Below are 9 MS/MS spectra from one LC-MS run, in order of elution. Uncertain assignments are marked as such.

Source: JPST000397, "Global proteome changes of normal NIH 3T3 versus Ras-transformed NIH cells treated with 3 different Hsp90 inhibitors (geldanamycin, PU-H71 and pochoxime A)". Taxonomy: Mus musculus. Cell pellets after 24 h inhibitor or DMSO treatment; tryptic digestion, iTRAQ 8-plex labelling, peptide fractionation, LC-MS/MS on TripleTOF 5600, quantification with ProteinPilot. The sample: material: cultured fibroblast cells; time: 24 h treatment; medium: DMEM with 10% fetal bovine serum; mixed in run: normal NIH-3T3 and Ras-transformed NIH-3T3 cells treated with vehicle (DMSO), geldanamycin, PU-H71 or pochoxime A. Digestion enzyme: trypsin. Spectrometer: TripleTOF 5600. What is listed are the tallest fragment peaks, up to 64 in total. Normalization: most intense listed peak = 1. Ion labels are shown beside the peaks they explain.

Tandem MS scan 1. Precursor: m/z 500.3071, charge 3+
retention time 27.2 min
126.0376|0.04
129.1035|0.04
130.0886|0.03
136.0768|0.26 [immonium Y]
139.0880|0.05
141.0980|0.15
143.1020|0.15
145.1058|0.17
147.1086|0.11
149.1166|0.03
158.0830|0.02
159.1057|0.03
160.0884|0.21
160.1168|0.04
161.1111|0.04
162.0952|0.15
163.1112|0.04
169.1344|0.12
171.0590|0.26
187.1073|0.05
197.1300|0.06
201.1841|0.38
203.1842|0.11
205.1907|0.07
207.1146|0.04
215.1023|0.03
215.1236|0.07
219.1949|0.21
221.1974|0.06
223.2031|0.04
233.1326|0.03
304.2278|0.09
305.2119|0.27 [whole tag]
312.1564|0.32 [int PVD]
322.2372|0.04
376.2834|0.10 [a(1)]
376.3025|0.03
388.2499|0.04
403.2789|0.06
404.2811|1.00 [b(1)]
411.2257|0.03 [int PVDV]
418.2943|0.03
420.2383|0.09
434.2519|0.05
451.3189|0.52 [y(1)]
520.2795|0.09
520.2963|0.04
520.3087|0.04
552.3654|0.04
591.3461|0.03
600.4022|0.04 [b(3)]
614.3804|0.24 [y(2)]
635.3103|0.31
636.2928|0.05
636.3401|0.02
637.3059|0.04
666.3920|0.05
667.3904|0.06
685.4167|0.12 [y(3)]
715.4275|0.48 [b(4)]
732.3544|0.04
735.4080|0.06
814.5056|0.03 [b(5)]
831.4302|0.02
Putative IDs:
1) [iTRAQ8plex]-VPVDVAYK[iTRAQ8plex]	very strong, 99%
Intensity explained: 45% | Cleavages seen: 6 of 7 | Species: Mus musculus | Neutral mass: 1497.899 Da | Order not shown by the fragments: P2-V3

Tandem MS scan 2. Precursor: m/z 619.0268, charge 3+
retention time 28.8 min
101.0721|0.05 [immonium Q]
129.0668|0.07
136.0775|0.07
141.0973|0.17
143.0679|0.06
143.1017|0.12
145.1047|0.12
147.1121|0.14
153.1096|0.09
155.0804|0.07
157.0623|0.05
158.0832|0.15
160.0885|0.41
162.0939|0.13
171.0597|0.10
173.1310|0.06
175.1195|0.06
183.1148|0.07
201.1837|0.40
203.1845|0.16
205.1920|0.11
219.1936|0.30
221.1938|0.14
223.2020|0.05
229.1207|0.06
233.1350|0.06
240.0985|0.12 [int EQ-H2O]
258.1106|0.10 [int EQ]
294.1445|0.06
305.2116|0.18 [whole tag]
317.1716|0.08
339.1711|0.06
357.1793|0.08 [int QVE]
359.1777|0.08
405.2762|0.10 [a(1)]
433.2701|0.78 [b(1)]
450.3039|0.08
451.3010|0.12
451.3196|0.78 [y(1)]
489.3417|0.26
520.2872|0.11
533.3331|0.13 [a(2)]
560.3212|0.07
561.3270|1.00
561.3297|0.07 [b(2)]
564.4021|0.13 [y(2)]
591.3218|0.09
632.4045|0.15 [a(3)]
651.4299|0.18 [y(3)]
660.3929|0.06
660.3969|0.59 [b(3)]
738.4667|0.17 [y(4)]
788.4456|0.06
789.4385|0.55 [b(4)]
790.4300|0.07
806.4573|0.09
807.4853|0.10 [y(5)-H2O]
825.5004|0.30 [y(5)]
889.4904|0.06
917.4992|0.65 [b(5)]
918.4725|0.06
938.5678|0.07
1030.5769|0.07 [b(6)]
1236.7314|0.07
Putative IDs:
1) [iTRAQ8plex]-QQVEQLSSSLK[iTRAQ8plex]	very strong, 99%
Intensity explained: 48% | Cleavages seen: 10 of 10 | Species: Mus musculus | Neutral mass: 1854.059 Da | Order not shown by the fragments: none

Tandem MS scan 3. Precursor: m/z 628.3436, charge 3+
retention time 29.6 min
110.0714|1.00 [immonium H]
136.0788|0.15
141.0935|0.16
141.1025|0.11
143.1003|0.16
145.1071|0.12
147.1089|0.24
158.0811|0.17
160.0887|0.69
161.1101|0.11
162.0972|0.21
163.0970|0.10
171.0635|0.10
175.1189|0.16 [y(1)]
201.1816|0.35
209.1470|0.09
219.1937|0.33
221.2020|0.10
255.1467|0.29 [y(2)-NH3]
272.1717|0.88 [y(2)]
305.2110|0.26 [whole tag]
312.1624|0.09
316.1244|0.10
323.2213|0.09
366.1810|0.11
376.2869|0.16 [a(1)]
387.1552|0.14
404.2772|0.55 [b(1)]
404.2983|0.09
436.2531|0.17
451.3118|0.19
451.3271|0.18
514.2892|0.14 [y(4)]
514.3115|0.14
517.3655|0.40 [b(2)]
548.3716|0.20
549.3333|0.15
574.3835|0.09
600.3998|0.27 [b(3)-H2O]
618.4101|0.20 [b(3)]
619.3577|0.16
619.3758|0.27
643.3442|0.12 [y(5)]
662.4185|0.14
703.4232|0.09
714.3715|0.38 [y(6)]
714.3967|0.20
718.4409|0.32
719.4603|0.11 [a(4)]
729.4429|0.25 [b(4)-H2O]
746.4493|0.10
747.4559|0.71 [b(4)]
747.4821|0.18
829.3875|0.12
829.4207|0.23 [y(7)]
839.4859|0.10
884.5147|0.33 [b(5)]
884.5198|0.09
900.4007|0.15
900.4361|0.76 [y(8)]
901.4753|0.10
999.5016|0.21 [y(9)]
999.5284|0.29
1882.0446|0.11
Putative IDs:
1) [iTRAQ8plex]-VLTEHVADAELEPR	very strong, 99%
Intensity explained: 50% | Cleavages seen: 12 of 13 | Species: Mus musculus | Neutral mass: 1882.009 Da | Order not shown by the fragments: L11-E12

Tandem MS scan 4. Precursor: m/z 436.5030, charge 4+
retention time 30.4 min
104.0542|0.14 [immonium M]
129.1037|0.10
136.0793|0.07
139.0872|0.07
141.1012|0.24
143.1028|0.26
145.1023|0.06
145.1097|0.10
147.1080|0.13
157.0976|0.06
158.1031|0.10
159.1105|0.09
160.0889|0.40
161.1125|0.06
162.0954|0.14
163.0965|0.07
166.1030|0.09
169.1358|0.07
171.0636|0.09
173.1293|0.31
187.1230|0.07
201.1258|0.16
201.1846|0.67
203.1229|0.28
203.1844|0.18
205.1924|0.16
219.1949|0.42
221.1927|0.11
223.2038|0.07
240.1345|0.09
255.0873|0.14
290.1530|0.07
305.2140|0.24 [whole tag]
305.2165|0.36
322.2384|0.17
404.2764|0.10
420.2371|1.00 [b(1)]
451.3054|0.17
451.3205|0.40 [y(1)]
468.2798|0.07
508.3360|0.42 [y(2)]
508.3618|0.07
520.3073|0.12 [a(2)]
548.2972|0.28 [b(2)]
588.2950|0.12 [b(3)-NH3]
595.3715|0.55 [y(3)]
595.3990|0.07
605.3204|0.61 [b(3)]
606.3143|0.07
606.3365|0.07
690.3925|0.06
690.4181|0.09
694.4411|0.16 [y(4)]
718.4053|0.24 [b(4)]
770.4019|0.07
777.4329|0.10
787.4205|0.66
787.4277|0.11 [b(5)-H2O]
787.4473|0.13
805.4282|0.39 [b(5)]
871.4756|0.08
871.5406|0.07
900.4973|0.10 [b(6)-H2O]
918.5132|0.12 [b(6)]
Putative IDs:
1) [iTRAQ8plex]-DQGLSIMVSGK[iTRAQ8plex]	very strong, 99%
Intensity explained: 41% | Cleavages seen: 10 of 10 | Species: Mus musculus | Neutral mass: 1741.983 Da | Order not shown by the fragments: none

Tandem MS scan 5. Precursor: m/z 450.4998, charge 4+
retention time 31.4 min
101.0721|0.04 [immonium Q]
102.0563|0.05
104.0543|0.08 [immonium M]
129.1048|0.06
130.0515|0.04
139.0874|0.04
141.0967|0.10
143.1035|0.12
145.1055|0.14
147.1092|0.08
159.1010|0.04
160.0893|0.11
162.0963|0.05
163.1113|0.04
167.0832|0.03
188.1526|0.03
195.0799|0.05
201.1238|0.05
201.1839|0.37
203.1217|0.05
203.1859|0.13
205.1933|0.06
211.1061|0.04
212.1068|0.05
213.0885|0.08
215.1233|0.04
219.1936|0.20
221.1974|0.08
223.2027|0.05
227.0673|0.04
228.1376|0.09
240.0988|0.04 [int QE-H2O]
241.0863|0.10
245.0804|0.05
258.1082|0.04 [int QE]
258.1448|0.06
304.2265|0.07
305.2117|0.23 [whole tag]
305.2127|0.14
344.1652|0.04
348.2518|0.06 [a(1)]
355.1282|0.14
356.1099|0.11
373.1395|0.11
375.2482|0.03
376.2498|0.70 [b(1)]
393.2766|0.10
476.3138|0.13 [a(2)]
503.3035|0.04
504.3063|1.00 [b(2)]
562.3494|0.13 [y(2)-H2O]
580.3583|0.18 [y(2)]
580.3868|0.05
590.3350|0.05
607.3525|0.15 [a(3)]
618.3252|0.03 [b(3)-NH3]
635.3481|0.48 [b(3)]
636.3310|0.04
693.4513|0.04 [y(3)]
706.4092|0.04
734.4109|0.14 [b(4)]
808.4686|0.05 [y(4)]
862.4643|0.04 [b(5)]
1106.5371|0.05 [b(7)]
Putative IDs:
1) [iTRAQ8plex]-AQMVQEDLEK[iTRAQ8plex]	very strong, 99%
Intensity explained: 51% | Cleavages seen: 8 of 9 | Species: Mus musculus | Neutral mass: 1797.970 Da | Order not shown by the fragments: E9-K10

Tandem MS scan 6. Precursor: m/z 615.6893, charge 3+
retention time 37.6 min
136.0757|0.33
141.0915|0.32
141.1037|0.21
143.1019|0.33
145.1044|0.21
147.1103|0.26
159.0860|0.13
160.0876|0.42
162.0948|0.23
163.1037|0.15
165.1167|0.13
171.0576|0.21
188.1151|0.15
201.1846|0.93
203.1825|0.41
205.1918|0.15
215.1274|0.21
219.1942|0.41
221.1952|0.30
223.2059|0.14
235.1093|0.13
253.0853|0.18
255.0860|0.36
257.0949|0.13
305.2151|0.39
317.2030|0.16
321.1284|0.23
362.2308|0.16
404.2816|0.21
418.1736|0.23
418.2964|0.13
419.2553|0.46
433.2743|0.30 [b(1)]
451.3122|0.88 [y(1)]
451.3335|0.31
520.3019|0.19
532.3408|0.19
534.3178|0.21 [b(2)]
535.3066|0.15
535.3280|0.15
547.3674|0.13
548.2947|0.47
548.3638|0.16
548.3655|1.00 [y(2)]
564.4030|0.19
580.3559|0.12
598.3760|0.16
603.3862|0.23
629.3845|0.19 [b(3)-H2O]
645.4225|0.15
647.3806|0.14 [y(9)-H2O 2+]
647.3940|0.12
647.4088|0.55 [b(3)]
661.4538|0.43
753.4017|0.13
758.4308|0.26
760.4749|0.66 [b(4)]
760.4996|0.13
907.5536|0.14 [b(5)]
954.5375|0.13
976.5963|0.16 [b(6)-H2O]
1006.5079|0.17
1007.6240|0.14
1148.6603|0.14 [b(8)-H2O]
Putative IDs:
1) [iTRAQ8plex]-QTLLFSATMPK[iTRAQ8plex]	strong, 90%
Intensity explained: 26% | Cleavages seen: 7 of 10 | Species: Mus musculus | Neutral mass: 1844.046 Da | Order not shown by the fragments: S6-M9

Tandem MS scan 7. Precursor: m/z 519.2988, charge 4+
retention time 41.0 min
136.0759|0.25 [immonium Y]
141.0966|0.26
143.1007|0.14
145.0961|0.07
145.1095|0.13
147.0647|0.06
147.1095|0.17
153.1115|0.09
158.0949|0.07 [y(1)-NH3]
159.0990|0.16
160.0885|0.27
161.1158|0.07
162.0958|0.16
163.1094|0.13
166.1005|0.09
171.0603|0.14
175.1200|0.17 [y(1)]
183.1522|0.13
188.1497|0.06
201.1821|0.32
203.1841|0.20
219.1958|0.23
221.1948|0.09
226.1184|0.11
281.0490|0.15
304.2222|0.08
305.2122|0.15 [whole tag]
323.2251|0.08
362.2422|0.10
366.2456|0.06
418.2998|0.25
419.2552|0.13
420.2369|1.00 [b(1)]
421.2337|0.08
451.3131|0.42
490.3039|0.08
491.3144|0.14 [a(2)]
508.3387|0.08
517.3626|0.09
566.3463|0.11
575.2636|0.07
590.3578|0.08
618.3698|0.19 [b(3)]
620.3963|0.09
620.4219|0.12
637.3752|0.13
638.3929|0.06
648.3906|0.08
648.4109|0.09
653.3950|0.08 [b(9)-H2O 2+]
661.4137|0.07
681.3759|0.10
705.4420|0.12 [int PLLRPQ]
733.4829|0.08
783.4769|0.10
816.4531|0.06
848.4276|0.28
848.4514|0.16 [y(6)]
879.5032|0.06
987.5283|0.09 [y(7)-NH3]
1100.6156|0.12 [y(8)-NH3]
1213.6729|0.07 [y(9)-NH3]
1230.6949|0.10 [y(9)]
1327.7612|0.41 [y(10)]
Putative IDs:
1) [iTRAQ8plex]-DVVEPLLRPQWYVR	strong, 90%
Intensity explained: 33% | Cleavages seen: 6 of 13 | Species: Mus musculus | Neutral mass: 2073.166 Da | Order not shown by the fragments: L6-R8, P9-V13

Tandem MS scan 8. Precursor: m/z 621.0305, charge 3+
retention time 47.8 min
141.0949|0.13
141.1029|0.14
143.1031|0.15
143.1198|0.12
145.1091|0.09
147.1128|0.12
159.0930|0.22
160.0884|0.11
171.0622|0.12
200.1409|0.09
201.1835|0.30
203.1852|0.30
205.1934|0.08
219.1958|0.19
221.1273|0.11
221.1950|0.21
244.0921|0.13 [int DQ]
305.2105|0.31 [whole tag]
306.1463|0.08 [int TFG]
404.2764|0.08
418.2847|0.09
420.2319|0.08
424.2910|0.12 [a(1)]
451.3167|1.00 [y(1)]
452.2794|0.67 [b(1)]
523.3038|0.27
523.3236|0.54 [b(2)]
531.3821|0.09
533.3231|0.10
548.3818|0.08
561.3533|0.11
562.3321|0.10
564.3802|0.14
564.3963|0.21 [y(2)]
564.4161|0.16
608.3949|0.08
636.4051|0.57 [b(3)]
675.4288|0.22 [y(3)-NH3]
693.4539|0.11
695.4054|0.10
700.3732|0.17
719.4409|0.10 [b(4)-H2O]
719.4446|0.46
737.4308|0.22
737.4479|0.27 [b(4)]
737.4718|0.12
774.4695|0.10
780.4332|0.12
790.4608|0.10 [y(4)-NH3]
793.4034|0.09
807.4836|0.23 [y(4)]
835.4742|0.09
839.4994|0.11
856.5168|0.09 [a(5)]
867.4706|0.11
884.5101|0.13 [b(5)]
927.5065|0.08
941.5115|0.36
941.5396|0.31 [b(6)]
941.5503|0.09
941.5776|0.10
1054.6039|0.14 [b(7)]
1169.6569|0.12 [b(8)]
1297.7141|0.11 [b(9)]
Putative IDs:
1) [iTRAQ8plex]-FALTFGLDQLK[iTRAQ8plex]	moderate, 80%
2) [iTRAQ8plex]-FALTFGLDQIK[iTRAQ8plex]	very weak, 10%
The I/L forms fit the peaks equally well.
Neutral mass: 1860.070 Da

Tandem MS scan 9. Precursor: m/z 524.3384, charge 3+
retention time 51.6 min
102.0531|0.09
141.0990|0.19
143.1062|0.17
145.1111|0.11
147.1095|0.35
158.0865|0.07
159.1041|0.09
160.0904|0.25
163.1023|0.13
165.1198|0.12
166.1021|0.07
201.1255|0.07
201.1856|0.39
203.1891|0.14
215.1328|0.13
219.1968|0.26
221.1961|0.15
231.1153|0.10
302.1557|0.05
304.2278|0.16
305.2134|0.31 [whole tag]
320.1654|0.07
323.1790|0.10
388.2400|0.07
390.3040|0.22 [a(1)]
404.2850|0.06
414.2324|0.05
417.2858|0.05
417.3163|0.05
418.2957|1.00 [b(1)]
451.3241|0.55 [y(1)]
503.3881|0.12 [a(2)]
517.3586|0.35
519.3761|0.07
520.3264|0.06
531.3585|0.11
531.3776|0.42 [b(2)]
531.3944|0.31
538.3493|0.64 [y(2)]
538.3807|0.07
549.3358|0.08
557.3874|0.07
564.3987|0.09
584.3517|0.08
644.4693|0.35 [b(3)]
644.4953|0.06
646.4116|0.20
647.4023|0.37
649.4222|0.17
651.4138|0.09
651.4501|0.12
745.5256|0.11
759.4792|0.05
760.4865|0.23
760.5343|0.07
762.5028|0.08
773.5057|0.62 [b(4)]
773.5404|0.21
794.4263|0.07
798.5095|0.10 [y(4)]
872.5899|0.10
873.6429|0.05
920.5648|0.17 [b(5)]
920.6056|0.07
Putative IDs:
1) [iTRAQ8plex]-IILEFLSK[iTRAQ8plex]	very strong, 99%
Intensity explained: 39% | Cleavages seen: 7 of 7 | Species: Mus musculus | Neutral mass: 1569.993 Da | Order not shown by the fragments: none